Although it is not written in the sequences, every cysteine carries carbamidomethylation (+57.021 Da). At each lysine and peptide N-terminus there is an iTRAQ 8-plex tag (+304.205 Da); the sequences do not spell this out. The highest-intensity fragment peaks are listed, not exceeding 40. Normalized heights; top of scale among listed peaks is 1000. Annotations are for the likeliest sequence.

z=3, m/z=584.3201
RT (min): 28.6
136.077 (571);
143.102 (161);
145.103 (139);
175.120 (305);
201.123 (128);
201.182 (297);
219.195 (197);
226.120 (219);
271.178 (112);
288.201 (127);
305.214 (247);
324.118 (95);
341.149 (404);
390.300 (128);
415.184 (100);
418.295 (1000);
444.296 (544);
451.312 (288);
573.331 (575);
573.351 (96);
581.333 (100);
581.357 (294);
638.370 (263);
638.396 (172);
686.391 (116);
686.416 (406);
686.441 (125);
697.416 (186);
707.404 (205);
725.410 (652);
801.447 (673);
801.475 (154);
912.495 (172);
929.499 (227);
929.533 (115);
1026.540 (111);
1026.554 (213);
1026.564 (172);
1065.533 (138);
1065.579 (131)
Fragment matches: 418.295 [b1], 801.447 [y7], 725.410 [b4], 573.331 [y5], 136.077 [Y immonium], 444.296 [y4], 686.416 [y6], 175.120 [y1], 581.357 [b2], 929.499 [y8], 1026.554 [y9], 707.404 [b4-H2O], 697.416 [a4], 390.300 [a1], 288.201 [y2], 271.178 [y2-NH3], 415.184 [int DIEG]
Putative IDs:
1. LYGSPQDIEGVIR, probability 99%
Mods: only the fixed ones | Chemical formula: C71[13C]7H127N20[15N]O24 | Calculated monoisotopic mass: 1749.9568 Da | Precursor mass error: -10.5 ppm | Matched intensity: 61% | Bond coverage: 10 of 12 | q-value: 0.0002 | From protein: Uncharacterized protein (Ahy_B03g062802, A0A444ZVR5) | Organism: Arachis hypogaea

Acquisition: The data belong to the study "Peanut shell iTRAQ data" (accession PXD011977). Source organism: Arachis hypogaea. Sample details: run type: fraction series; material: shell; extract: high-pH reversed-phase peptide fraction; itraq channels: mixed treatment conditions. The digest was prepared with trypsin. Which instrument? TripleTOF 5600.